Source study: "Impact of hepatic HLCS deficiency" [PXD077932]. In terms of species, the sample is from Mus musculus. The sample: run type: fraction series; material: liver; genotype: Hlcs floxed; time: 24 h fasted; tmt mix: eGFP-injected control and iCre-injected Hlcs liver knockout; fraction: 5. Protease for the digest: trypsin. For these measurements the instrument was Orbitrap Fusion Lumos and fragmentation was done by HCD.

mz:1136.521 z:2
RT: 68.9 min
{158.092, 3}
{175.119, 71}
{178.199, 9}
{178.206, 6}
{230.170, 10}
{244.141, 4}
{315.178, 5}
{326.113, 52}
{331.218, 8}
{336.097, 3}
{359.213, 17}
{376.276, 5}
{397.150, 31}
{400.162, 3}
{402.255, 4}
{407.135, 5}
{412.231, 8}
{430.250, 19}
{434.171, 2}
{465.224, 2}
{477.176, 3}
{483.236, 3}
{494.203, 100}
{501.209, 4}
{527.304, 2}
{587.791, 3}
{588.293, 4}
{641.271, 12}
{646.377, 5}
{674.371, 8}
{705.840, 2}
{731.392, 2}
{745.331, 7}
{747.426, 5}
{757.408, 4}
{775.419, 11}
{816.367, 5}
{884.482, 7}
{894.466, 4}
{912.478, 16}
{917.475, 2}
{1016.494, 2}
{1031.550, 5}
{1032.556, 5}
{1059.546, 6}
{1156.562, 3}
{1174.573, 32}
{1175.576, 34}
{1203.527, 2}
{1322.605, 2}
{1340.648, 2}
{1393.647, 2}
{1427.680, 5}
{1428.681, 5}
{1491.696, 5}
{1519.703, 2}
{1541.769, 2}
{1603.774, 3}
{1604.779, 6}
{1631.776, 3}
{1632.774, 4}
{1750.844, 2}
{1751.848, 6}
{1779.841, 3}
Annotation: y1 +R at 175.119; y2 +C(triox) at 326.113; y3 +A at 397.150; y4 +P at 494.203; y5 +F at 641.271; y8^2+ +SC(cam)L at 501.209; b1 +(tmt)-E at 359.213; b2 +A at 430.250; b3 +P at 527.304; b4 +F at 674.371; b5 +T at 775.419; b6 +H at 912.478; b7 +F at 1059.546; b8 +D at 1174.573; b8^2+ at 587.791; b12 at 1631.776; y1-NH3 at 158.092; y4-NH3 at 477.176; b5-H2O at 757.408; b6-H2O at 894.466; b8-H2O at 1156.562; b10-H2O at 1340.648; a1 at 331.218; a2 at 402.255; a4 at 646.377; a5 at 747.426; a6 at 884.482; a7 at 1031.550; a12 at 1603.774; internal HFD at 400.162; internal PFTH at 483.236; internal PFTHFD at 745.331; tag ion at 230.170; b8^2+ iso1 at 588.293; a7 iso1 at 1032.556; b8 iso1 at 1175.576; b12 iso1 at 1632.774
Possible identities: {"(tmt)-EAPFTHFDPSC(cam)LFPAC(triox)R": "very likely, 90%"}
PTMs: a TMT 6/10/11-plex tag on the N-terminus, carbamidomethylation on C11 and trioxidation on C16
Chemical formula: C98[13C]4H147N24[15N]O30S2
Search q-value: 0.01
Protein match: Carbonic anhydrase 3 (Ca3, P16015)
Residues: 172-188
Species: Mus musculus
Order taken from the database: S10-L12